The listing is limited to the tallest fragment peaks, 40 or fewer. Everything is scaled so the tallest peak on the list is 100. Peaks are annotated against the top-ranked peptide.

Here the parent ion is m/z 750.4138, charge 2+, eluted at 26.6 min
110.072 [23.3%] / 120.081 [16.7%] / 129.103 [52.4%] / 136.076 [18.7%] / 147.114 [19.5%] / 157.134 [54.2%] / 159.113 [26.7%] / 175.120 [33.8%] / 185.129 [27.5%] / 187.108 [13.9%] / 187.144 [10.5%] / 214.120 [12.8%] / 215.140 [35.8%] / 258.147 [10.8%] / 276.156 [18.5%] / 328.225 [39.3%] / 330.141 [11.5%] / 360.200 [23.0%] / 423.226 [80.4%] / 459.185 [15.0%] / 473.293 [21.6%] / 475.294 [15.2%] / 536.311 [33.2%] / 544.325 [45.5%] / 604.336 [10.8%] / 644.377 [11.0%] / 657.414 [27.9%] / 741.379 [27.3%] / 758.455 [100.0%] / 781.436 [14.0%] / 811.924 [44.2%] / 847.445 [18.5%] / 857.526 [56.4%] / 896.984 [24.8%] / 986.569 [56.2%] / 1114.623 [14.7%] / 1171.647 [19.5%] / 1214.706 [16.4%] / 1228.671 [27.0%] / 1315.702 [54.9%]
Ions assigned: y1 = 175.120, y3 = 360.200, y5 = 544.325, y6 = 657.414, y7 = 758.455, y8 = 857.526, y9 = 986.569, y10 = 1114.623, y11 = 1171.647, y12 = 1228.671, y13 = 1315.702, b2 = 185.129, a2 = 157.134, TI-CO internal = 187.144, TI internal = 215.140, ISG internal = 258.147, SGGQ internal = 330.141
Assignment: AISGGQEVTIALANR - 0.99
Formula: C63H110N20O22 | Bonds covered: 11 of 14 | Source protein: Uncharacterized protein (MMP0636, Q6LZJ1) | Taxon: Methanococcus maripaludis | Neutral mass: 1498.813 Da | Residues whose order the peaks leave open: A1-I2, A11-L12, A13-N14

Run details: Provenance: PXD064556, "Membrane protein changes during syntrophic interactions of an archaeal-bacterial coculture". Species in the dataset: Nitratidesulfovibrio vulgaris str. Hildenborough and Methanococcus maripaludis S2. Recorded for this sample: material: whole cells; medium: CCMA medium, anaerobic, 37 °C; time: stationary phase. The sample was digested using trypsin. The spectra come from Orbitrap Exploris 480, and fragmentation was by HCD.